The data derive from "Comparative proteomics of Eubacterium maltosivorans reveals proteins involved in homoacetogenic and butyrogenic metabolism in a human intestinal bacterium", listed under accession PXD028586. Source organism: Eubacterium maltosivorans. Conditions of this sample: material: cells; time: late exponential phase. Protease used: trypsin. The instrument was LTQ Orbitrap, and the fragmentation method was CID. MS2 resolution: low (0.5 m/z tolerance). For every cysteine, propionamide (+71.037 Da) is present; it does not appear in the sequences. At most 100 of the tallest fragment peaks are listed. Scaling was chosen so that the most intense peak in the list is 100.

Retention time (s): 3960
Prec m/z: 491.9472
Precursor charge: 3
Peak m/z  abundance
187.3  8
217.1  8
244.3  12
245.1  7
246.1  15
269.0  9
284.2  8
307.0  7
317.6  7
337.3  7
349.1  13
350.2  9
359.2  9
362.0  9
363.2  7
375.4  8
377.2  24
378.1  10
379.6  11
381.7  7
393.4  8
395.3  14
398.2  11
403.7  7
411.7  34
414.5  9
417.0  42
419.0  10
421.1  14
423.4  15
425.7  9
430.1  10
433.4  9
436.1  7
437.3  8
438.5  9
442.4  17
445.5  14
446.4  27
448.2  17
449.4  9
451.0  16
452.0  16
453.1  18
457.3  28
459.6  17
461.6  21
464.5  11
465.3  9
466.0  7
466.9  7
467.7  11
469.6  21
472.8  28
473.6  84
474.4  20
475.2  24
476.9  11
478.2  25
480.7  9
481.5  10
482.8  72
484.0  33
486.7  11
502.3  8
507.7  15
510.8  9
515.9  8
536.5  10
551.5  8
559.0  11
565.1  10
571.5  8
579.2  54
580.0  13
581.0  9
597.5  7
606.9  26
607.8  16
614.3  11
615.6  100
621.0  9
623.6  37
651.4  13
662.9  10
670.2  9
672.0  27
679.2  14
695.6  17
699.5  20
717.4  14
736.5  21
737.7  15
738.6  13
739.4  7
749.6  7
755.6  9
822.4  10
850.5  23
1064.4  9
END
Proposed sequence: MLLGLTKPTSGEVK (99%)
Modifications: none
Formula: C65H116N16O20S
Calculated monoisotopic mass: 1472.8273 Da
Precursor error: -5.1 ppm
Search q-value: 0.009
Protein: ABC transporter ATP-binding protein (CPZ25_019670, A0A4P9CES2)
Precursor neutral mass: 1472.820 Da
Residues whose order the peaks leave open: G4-L5, P8-T9, S10-G11, V13-K14
Ions assigned: y2 at 246.1; y7(2+) at 359.2; y3 at 375.4; b7(2+) at 379.6; y8(2+) at 423.4; y9(2+) at 473.6; b9(2+) at 478.2; y11(2+) at 559.0; y12(2+) at 615.6; y13(2+) at 672.0; y7 at 717.4